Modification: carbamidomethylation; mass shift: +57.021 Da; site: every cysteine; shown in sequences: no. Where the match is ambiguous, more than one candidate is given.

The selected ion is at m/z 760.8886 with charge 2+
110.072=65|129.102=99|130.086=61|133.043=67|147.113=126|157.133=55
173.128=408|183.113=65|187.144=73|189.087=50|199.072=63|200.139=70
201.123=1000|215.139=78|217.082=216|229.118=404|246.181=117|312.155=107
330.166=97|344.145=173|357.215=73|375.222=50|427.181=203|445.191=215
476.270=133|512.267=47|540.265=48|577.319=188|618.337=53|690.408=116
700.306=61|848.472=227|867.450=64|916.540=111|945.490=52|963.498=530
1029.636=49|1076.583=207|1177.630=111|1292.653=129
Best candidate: DLDTLDSALTTEVK (0.99)
Modifications: none
Elemental formula: C64H109N15O27
Theoretical neutral mass: 1519.7617 Da
Intensity explained: 82%
Cleavages seen: 11 of 13
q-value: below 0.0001
Protein match: Cystathionine beta-lyase (metC, A0AAI8MLY3)
Position in protein: 125-138
Precursor neutral mass: 1519.763 Da
Annotated peaks:
- y1-H2O, 129.102
- y1-NH3, 130.086
- y1, 147.113
- internal-TL-CO, 187.144
- internal-DT-CO, 189.087
- internal-DT-H2O, 199.072
- a2, 201.123
- internal-TL, 215.139
- internal-DT, 217.082
- b2, 229.118
- y2, 246.181
- internal-LDT-H2O, 312.155
- internal-LDT, 330.166
- b3, 344.145
- y3-H2O, 357.215
- y3, 375.222
- b4-H2O, 427.181
- b4, 445.191
- y4, 476.270
- b5-H2O, 540.265
- y5, 577.319
- y6, 690.408
- y8, 848.472
- y9-H2O, 945.490
- y9, 963.498
- y10, 1076.583
- y11, 1177.630
- y12, 1292.653

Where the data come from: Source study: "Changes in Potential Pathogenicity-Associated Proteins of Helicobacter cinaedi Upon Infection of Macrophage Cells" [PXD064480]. The sample originates from Helicobacter cinaedi CCUG 18818 = ATCC BAA-847. Experimental condition: strain: ATCC BAA-847. The proteins were cleaved with trypsin. The instrument in this experiment was Q Exactive HF.